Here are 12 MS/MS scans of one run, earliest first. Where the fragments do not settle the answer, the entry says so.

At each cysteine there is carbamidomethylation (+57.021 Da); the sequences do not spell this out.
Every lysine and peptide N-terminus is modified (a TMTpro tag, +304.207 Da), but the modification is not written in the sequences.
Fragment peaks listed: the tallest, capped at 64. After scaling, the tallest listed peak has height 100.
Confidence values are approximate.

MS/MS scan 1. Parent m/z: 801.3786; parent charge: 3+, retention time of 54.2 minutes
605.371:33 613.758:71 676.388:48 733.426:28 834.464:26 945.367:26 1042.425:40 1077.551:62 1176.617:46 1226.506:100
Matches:
* NVSAGTQDVPSPPSDY[Phospho]VER, probable, 90%
Ions assigned:
605.371 33 unknown
613.758 71 y10^2
676.388 48 b4
733.426 28 unknown
834.464 26 b6
945.367 26 y7
1042.425 40 y8
1077.551 62 b8
1176.617 46 b9
1226.506 100 y10

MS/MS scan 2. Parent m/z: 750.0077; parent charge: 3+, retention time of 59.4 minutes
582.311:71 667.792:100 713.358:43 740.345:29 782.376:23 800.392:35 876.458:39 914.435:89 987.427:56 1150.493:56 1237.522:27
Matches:
* NYMSNPSYNY[Phospho]EIVNR, secure, 98%
Ions assigned:
582.311 71 unknown
667.792 100 y10^2
713.358 43 b3
740.345 29 unknown
782.376 23 b4-18
800.392 35 b4
876.458 39 unknown
914.435 89 b5
987.427 56 y7
1150.493 56 y8
1237.522 27 y9

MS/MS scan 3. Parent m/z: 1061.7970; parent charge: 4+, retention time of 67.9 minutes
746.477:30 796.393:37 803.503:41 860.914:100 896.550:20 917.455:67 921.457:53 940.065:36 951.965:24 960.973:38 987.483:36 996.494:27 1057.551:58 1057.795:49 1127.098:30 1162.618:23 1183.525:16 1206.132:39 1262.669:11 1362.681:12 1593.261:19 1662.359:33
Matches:
* SREEDPTLTEEEISAMY[Phospho]SSVNKPGQLVNK, probable, 90%
Ions assigned:
746.477 30 y8^2
796.393 37 b11^2
803.503 41 y9^2
860.914 100 b12^2
896.550 20 y11^2
917.455 67 b13^2
921.457 53 b5
940.065 36 y12^2
951.965 24 b14-18^2
960.973 38 b14^2
987.483 36 b15-18^2
996.494 27 b15^2
1057.551 58 unknown
1057.795 49 unknown
1127.098 30 y14^2
1162.618 23 y15^2
1183.525 16 b17^2
1206.132 39 y16^2
1262.669 11 y17^2
1362.681 12 unknown
1593.261 19 b22^2
1662.359 33 y24^2

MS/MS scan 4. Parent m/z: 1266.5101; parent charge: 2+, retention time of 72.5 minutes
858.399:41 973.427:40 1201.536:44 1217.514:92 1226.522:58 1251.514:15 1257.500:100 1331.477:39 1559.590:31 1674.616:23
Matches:
* SMGYDDLDYGMMSDY[Phospho]GTAR, uncertain, 40%
* SMGYDDLDY[Phospho]GMMSDYGTAR, outside chance, 20%
* another sequence or form, uncertain, 40%
Localization is not certain.
Ions assigned, assuming the first:
858.399 41 b5
973.427 40 b6
1201.536 44 b8
1217.514 92 parent-98^2
1226.522 58 unknown
1251.514 15 unknown
1257.500 100 parent-18^2
1331.477 39 y11
1559.590 31 y13
1674.616 23 y14

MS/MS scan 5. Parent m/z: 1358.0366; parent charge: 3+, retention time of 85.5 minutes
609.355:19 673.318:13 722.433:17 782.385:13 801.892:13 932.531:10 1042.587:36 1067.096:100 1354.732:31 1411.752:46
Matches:
* NVIATETSY[Phospho]VTGSTMPPTTVILGPSQPQSLIVTER, uncertain, 45%
* NVIATETS[Phospho]YVTGSTMPPTTVILGPSQPQSLIVTER, outside chance, 5%
* another sequence or form, uncertain, 50%
Localization is not certain.
Ions assigned, assuming the first:
609.355 19 unknown
673.318 13 unknown
722.433 17 unknown
782.385 13 unknown
801.892 13 unknown
932.531 10 b6
1042.587 36 y9
1067.096 100 y20^2
1354.732 31 y12
1411.752 46 y13

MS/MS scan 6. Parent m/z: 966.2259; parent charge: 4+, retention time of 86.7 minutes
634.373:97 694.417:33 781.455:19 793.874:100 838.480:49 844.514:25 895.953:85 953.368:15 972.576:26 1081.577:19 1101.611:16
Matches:
* SEIPLQEQNY[Phospho]LAVDSPPSGGGWAGWGSWGK, favoured, 80%
* SEIPLQEQNYLAVDS[Phospho]PPSGGGWAGWGSWGK, outside chance, 10%
Localization is not certain.
Ions assigned, assuming the first:
634.373 97 b3
694.417 33 y3
781.455 19 y4
793.874 100 unknown
838.480 49 y5
844.514 25 b5
895.953 85 y15^2
953.368 15 unknown
972.576 26 b6
1081.577 19 y7
1101.611 16 b7

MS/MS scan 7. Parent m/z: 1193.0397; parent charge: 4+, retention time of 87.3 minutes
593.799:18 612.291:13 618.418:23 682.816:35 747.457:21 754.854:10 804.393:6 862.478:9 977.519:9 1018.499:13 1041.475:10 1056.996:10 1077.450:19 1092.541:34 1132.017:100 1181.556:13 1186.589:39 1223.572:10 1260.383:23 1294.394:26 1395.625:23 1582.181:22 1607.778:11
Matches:
* SLLEDDDMGDLVDAEEY[Phospho]LVPQQGFFCPDPAPGAGGMVHHR, probable, 90%
Ions assigned:
593.799 18 y12^2
612.291 13 unknown
618.418 23 b3
682.816 35 unknown
747.457 21 b4
754.854 10 unknown
804.393 6 unknown
862.478 9 b5
977.519 9 b6
1018.499 13 y10
1041.475 10 unknown
1056.996 10 unknown
1077.450 19 unknown
1092.541 34 b7
1132.017 100 y21^2
1181.556 13 y22^2
1186.589 39 y12
1223.572 10 b8
1260.383 23 unknown
1294.394 26 unknown
1395.625 23 b10
1582.181 22 unknown
1607.778 11 b12

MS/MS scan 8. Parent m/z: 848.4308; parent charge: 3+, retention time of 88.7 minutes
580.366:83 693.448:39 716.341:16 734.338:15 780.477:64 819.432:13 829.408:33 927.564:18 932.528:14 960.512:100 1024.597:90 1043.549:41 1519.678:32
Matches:
* Y[Phospho]VSLITSY[Phospho]QPFSLEK, uncertain, 55%
* Y[Phospho]VSLITS[Phospho]YQPFSLEK, outside chance, 25%
* Y[Phospho]VSLIT[Phospho]SYQPFSLEK, outside chance, 15%
Localization is not certain.
Ions assigned, assuming the first:
580.366 83 y2
693.448 39 y3
716.341 16 b3-18
734.338 15 b3
780.477 64 y4
819.432 13 unknown
829.408 33 b4-18
927.564 18 unknown
932.528 14 unknown
960.512 100 b5
1024.597 90 y6
1043.549 41 b6-18
1519.678 32 b9

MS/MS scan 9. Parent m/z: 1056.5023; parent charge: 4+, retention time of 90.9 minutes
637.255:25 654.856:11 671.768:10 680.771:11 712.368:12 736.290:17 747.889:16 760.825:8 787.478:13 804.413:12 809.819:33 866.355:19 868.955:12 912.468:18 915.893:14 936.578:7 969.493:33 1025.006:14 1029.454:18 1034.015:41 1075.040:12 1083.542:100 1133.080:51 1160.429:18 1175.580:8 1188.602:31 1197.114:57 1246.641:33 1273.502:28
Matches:
* S[Phospho]TSY[Phospho]QELSEELVQVVENSELADEQDKETVR, uncertain, 45%
* STS[Phospho]Y[Phospho]QELSEELVQVVENSELADEQDKETVR, outside chance, 20%
* ST[Phospho]SY[Phospho]QELSEELVQVVENSELADEQDKETVR, outside chance, 10%
* S[Phospho]TS[Phospho]YQELSEELVQVVENSELADEQDKETVR, outside chance, 5%
* another sequence or form, outside chance, 20%
Localization is not certain.
Ions assigned, assuming the first:
637.255 25 unknown
654.856 11 y8^2
671.768 10 unknown
680.771 11 unknown
712.368 12 y9^2
736.290 17 unknown
747.889 16 y10^2
760.825 8 unknown
787.478 13 unknown
804.413 12 unknown
809.819 33 unknown
866.355 19 unknown
868.955 12 y12^2
912.468 18 y13^2
915.893 14 unknown
936.578 7 y5
969.493 33 y14^2
1025.006 14 y15-18^2
1029.454 18 unknown
1034.015 41 y15^2
1075.040 12 y16-17^2
1083.542 100 y16^2
1133.080 51 y17^2
1160.429 18 b6
1175.580 8 unknown
1188.602 31 y18-17^2
1197.114 57 y18^2
1246.641 33 y19^2
1273.502 28 b7

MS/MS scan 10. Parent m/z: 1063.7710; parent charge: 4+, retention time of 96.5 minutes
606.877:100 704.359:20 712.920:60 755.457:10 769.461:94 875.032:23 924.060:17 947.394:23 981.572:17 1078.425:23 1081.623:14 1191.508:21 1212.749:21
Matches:
* RPMSIPIIPDIPIVDAQSGEDYDSFLMY[Phospho]SDDVLR, favoured, 80%
* RPMSIPIIPDIPIVDAQSGEDY[Phospho]DSFLMYSDDVLR, outside chance, 5%
Localization is not certain.
Ions assigned, assuming the first:
606.877 100 b8^2
704.359 20 y6
712.920 60 b10^2
755.457 10 unknown
769.461 94 b11^2
875.032 23 unknown
924.060 17 b14^2
947.394 23 y7
981.572 17 b15^2
1078.425 23 y8
1081.623 14 unknown
1191.508 21 y9
1212.749 21 b8

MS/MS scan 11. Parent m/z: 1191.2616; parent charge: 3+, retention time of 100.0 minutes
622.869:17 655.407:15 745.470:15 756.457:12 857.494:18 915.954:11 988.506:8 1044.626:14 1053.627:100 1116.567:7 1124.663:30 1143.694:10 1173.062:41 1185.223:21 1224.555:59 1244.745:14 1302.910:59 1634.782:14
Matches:
* VDLIY[Phospho]QNTTAMTIY[Phospho]ENLAPVTTFGK, favoured, 75%
* VDLIY[Phospho]QNTTAMT[Phospho]IYENLAPVTTFGK, outside chance, 5%
* another sequence or form, outside chance, 20%
Localization is not certain.
Ions assigned, assuming the first:
622.869 17 unknown
655.407 15 y3
745.470 15 b4
756.457 12 y4
857.494 18 y5
915.954 11 unknown
988.506 8 b5
1044.626 14 unknown
1053.627 100 y7
1116.567 7 b6
1124.663 30 y8
1143.694 10 unknown
1173.062 41 unknown
1185.223 21 unknown
1224.555 59 unknown
1244.745 14 unknown
1302.910 59 unknown
1634.782 14 b11

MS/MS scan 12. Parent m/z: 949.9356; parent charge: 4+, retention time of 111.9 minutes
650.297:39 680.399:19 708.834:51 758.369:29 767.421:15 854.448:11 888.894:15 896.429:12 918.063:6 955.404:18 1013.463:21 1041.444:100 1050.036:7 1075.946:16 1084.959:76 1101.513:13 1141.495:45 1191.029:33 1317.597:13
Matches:
* EVFSSCSSEVVLSGDDEEY[Phospho]QRIY[Phospho]TTK, probable, 90%
Ions assigned:
650.297 39 unknown
680.399 19 b3
708.834 51 unknown
758.369 29 unknown
767.421 15 b4
854.448 11 b5
888.894 15 y10-18^2
896.429 12 y4
918.063 6 unknown
955.404 18 y11^2
1013.463 21 unknown
1041.444 100 y13^2
1050.036 7 unknown
1075.946 16 y14-18^2
1084.959 76 y14^2
1101.513 13 b7
1141.495 45 y15^2
1191.029 33 y16^2
1317.597 13 b9

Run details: Sample source (organism): Homo sapiens. Phosphoproteomics study of how lung adenocarcinoma cells with ROS1 fusions adapt their signalling shortly after ALK/ROS1 kinase inhibition, focusing on Mig6 and EGFR feedback. Patient-derived ROS1 fusion cells (Cuto28) were treated with DMSO, afatinib, crizotinib or entrectinib, alone or combined with afatinib, in triplicate. The samples were TMT-multiplexed with a pooled boosting channel and profiled for tyrosine and global phosphorylation. Sample conditions: strain: Cuto28 (ROS1 fusion lung adenocarcinoma cell line); material: cells. Protease for the digest: trypsin. The instrument in this experiment was Q Exactive.